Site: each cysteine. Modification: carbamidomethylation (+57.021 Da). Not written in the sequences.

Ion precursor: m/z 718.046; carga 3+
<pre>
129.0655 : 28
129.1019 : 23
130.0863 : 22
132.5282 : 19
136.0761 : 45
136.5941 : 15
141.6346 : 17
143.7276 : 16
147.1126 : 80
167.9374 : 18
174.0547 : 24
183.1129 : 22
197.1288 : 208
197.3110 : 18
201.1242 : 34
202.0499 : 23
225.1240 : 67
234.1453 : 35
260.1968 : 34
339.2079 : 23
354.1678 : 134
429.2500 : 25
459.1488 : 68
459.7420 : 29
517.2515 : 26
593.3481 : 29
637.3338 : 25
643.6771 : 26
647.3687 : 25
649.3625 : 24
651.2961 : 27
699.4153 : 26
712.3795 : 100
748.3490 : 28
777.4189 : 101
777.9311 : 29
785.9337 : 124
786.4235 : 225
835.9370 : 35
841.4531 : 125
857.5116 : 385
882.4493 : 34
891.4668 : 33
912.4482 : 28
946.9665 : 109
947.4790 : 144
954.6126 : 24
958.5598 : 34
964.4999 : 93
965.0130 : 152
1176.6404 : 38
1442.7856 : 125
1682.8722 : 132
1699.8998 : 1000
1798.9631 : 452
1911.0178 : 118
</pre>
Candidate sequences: {"[Gln->pyro-Glu]-QIEVEQQEILRREEELK": "very high, 99%"}
Formula: C92H154N26O33
Backbone bonds with an ion: 9 of 16
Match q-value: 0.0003
Precursor neutral mass: 2151.116 Da
What each peak is: 147.1126 is y1, 260.1968 is y2, 593.3481 is y9++, 1442.7856 is y11, 785.9337 is y12++, 1699.8998 is y13, 1798.9631 is y14, 964.4999 is y15++, 225.1240 is b2, 354.1678 is b3, 882.4493 is b14++, 946.9665 is b15++, 129.1019 is y1-H2O, 130.0863 is y1-NH3, 649.3625 is y10-NH3++, 777.4189 is y12-NH3++, 1682.8722 is y13-NH3, 841.4531 is y13-H2O++, 891.4668 is y14-NH3++, 1911.0178 is y15-NH3, 197.1288 is a2, 712.3795 is parent-NH3+++

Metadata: The study covers Spodoptera frugiperda and Trichoplusia ni. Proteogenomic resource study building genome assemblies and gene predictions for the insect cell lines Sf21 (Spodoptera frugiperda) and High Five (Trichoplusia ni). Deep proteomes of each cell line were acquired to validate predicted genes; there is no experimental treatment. Sample details: strain: High Five; material: cells; extract: tryptic peptides, high pH reversed-phase prefractionated; method: MaxQuant Andromeda peak list, HCD FTMS. For digestion, trypsin was used. Fragment peaks have been charge-reduced to 1+ wherever their charge could be determined.